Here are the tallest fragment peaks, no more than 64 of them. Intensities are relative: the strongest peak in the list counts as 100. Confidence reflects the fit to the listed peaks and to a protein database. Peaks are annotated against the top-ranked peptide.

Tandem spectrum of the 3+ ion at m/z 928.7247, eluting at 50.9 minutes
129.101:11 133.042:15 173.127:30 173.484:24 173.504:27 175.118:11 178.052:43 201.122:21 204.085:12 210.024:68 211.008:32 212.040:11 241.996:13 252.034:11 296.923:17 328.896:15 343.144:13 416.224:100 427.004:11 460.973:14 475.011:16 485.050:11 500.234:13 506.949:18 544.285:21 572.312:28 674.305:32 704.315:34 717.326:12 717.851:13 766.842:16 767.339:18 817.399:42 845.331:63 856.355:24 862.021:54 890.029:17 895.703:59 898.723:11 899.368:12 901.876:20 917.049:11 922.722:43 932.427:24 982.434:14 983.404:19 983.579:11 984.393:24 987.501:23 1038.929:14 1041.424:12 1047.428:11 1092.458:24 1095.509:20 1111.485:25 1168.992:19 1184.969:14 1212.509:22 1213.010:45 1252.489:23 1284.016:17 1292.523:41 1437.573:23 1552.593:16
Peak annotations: y1+ 175.12 | y4+ 416.22 | y5+ 544.29 | y6+ 704.32 | y7+ 817.40 | y8+ 932.43 | y9+ 1092.46 | y10+ 1252.49 | y12+ 1437.57 | y13+ 1552.59 | y14++ 845.33 | y15++ 901.88 | y16++ 983.40 | y17++ 1047.43 | y18++ 1111.49 | y19++ 1168.99 | y20++ 1212.51 | y21++ 1292.52 | y21+++ 862.02 | y22+++ 895.70 | b2+ 201.12 | b8+ 982.43 | b9+ 1095.51 | b11++ 674.31 | b13++ 766.84 | b16++ 984.39 | b19++ 1184.97 | y17-NH3++ 1038.93 | y21-NH3++ 1284.02 | b3-H2O+ 343.14 | a2+ 173.13 | parent-H2O+++ 922.72 | imm. C(cam) 133.04 | b13++ isotope 767.34 | y20++ isotope 1213.01
Sequence: VTC(+57.02)SDKQYLHDGQC(+57.02)C(+57.02)DLC(+57.02)QPGSR (confidence 99%)
PTMs: carbamidomethylation on C3, carbamidomethylation on C14, carbamidomethylation on C15 and carbamidomethylation on C18
Formula: C110H174N36O41S4
Theoretical neutral mass: 2783.1520 Da
Matched intensity: 65%
Bond coverage: 19 of 22
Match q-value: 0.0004
Protein: Tumor necrosis factor receptor superfamily member 5 (Cd40, P27512)
Position in protein: 24-46
Taxon: Mus musculus
Precursor neutral mass: 2783.152 Da
Specificity: one end was not made by the enzyme

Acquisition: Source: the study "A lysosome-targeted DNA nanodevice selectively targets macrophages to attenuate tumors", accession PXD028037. This one is from Mus musculus. Protein cleavage by trypsin. Which instrument and fragmentation? Orbitrap Fusion Lumos and HCD.